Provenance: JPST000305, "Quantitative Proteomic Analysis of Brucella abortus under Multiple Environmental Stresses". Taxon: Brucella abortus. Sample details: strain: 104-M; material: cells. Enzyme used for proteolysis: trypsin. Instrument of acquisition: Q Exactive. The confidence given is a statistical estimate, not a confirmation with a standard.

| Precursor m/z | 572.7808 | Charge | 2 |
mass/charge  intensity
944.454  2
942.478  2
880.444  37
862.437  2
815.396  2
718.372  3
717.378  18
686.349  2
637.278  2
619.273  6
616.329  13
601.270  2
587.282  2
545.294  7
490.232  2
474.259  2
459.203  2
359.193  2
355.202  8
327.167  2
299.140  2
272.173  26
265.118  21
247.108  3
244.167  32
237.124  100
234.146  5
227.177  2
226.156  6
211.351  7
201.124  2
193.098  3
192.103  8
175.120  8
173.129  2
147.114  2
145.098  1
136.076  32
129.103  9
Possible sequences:
1) TYYTAATEPK, firm
Chemical formula: C52H77N11O18; Theoretical neutral mass: 1143.5448 Da; Error: +2.0 ppm; Bonds covered: 7 of 9; Measured neutral mass: 1143.547 Da; Order not fixed by the main ion series: T1-Y2, T7-E8
Peaks accounted for: 129.103 is y1-H2O+; 136.076 is imm Y; 147.114 is y1+; 226.156 is y2-H2O+; 237.124 is a2+; 244.167 is y2+; 247.108 is b2-H2O+; 265.118 is b2+; 355.202 is y3-H2O+; 359.193 is y7++; 474.259 is y4+; 545.294 is y5+; 616.329 is y6+; 717.378 is y7+; 862.437 is y8-H2O+; 880.444 is y8+